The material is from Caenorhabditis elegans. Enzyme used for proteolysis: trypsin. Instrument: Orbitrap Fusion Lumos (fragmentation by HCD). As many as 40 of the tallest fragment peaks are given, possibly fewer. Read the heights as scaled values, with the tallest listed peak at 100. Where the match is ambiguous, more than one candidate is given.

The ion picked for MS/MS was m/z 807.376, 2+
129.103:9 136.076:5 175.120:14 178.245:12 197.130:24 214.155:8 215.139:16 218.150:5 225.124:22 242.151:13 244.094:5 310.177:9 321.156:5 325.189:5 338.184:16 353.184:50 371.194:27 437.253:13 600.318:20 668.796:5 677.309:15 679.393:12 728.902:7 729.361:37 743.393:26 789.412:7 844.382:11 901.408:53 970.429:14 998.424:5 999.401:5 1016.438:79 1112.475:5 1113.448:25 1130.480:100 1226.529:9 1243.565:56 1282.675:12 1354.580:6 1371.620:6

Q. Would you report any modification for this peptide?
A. Yes, it is modified: deamidation on N6.

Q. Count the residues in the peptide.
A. 13 residues long.

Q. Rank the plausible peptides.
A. ELQLNN[Deamidated]GDEYVYR
Est. probability: 99%

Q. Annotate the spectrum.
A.
175.120 y1
338.184 y2
437.253 y3
600.318 y4
729.361 y5
844.382 y6
901.408 y7
1016.438 y8
1130.480 y9
1243.565 y10
1371.620 y11
371.194 b3
321.156 y2-NH3
998.424 y8-H2O
999.401 y8-NH3
1112.475 y9-H2O
1113.448 y9-NH3
1226.529 y10-NH3
677.309 y11-H2O++
225.124 b2-H2O
353.184 b3-H2O
215.139 a2
214.155 int. LQ-CO
242.151 int. LQ
136.076 Imm-Y

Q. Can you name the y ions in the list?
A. y1, y2, y3, y4, y5, y6, y7, y8, y9, y10 and y11.

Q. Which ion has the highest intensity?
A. The annotation at m/z 1130.480 is y9, which stands for the last 9 residues (NNGDEYVYR), charge 1+.

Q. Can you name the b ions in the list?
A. b3.

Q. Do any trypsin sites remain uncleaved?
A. The peptide contains none.